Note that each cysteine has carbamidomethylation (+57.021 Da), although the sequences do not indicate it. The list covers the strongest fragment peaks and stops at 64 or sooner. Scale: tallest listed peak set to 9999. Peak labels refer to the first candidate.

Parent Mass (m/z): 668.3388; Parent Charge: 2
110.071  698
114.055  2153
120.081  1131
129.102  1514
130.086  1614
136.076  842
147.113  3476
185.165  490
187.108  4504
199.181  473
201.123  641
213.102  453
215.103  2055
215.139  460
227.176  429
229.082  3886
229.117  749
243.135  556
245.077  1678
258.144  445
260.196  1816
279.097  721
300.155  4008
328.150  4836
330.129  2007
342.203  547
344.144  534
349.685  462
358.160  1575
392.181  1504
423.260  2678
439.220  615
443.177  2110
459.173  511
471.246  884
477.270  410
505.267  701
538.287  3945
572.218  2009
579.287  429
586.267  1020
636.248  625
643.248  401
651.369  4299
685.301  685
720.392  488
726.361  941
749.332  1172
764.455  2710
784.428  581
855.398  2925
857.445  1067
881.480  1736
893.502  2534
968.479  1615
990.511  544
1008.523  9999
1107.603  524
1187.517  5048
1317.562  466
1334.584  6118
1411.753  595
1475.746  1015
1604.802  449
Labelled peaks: 114.055 [b1], 129.102 [y1-H2O], 130.086 [y1-NH3], 136.076 [imm(Y)], 147.113 [y1], 187.108 [internal DV-CO], 199.181 [internal II-CO], 201.123 [internal ID-CO], 215.103 [internal DV], 215.139 [internal EI-CO], 227.176 [internal II], 229.082 [b2], 229.117 [internal ID], 243.135 [internal EI], 245.077 [internal DE], 260.196 [y2], 279.097 [internal DY], 300.155 [a3], 328.150 [b3], 330.129 [internal DVD], 342.203 [internal IID], 344.144 [internal VDE], 358.160 [internal DEI], 392.181 [internal IDY], 423.260 [y3], 443.177 [b4], 459.173 [internal DVDE], 471.246 [internal DEII], 505.267 [internal IIDY], 538.287 [y4], 572.218 [b5], 651.369 [y5], 685.301 [b6], 764.455 [y6], 893.502 [y7], 990.511 [y8-H2O], 1008.523 [y8]
Putative IDs:
1. (+42.01)-ADVDEIIDYIK [secure, 99%]
PTMs: acetylation on the N-terminus | Elemental formula: C60H94N12O22 | Calculated monoisotopic mass: 1334.6606 Da | Share of listed intensity explained: 70% | Cleavages seen: 10 of 10 | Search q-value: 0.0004 | Precursor neutral mass: 1334.663 Da

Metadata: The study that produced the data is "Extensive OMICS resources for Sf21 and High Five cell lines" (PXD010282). Species in the dataset: Spodoptera frugiperda and Trichoplusia ni. Sample details: strain: Sf21; material: cells; extract: tryptic peptides, high pH reversed-phase prefractionated; method: MaxQuant Andromeda peak list, HCD FTMS. The digest was prepared with trypsin. Note that fragments of known charge are reported as if singly charged.